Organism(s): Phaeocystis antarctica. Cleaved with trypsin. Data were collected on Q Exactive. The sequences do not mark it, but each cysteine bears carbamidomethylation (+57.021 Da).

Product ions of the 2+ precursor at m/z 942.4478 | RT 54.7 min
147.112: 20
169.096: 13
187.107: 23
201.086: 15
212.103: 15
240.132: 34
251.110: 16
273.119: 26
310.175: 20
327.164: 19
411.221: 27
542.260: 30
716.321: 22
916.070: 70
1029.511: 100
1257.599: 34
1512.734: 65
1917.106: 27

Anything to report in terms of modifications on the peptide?
None.

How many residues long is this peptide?
Residues: 17.

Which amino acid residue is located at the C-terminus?
Lysine, symbol K.

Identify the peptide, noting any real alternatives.
1. VSANPSANNPNYLMTYK, 0.99

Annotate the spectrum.
y8 1029.511, y13 1512.734, y10 1257.599, b3-H2O 240.132, y4 542.260, y3 411.221, int(SAN) 273.119, b2 187.107, y1 147.112, y2 310.175, int(NP) 212.103, b2-H2O 169.096